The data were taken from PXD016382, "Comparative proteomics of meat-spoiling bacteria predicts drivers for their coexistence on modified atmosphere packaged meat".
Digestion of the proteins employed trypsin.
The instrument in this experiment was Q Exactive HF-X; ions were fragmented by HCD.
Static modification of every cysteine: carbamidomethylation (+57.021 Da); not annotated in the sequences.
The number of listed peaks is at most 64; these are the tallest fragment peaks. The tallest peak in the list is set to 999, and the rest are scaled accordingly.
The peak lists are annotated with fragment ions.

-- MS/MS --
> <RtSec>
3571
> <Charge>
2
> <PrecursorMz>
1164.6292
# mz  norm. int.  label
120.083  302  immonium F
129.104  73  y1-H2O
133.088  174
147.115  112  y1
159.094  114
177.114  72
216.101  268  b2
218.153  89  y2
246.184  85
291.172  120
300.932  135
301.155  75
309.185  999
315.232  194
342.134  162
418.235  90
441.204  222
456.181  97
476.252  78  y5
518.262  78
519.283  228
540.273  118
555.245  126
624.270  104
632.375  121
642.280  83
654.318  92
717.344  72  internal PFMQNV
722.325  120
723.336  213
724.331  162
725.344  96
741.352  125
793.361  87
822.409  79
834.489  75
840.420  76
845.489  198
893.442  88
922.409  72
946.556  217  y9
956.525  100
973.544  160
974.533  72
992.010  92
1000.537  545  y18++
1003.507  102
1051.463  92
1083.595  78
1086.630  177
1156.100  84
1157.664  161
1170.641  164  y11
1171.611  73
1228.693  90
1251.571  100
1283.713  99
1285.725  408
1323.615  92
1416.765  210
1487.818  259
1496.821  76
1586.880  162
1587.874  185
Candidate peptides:
  TNIPFMQNVISHPIFLSGNAK - 90%
Modifications: none
Precursor mass error: +14.7 ppm
Bond coverage: 7 of 20
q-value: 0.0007